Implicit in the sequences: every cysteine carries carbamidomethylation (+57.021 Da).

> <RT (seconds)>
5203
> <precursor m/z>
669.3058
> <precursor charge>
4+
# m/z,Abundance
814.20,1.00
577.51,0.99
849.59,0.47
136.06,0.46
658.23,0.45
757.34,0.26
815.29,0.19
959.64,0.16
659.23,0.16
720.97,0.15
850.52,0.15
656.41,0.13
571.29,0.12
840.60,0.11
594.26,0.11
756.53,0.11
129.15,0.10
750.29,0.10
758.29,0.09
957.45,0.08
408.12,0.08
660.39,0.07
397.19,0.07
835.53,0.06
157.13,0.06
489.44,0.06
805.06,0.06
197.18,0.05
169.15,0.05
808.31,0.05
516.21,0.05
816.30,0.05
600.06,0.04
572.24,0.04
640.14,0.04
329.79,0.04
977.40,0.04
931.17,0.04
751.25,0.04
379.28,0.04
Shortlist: {"KDSGQYEKDFLEADAYGVSYNM(ox)K": 0.99}
Molecular formula: C117H172N28O42S | Calculated monoisotopic mass: 2673.1905 Da | Mass error: +1.4 ppm | Backbone bonds with an ion: 9 of 22 | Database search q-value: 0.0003 | Observed mass: 2673.194 Da
Ions assigned: 129.15 is y1-H2O, 136.06 is imm Y, 329.79 is y5++, 379.28 is y6++, 408.12 is y3, 516.21 is b5, 571.29 is y4, 572.24 is y4 iso1, 656.41 is b11++, 658.23 is y5, 659.23 is y5 iso1, 720.97 is b12++, 756.53 is b13++ or b20+++, 757.34 is y6, 758.29 is y6 iso1, 808.31 is b7, 814.20 is y7 or b14++, 840.60 is b15-H2O++, 849.59 is b15++ or y22+++, 959.64 is b17++, 977.40 is y8

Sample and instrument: Digested with trypsin. Note that fragmentation was by HCD. Fragment masses are of low resolution, good to about 0.5 m/z.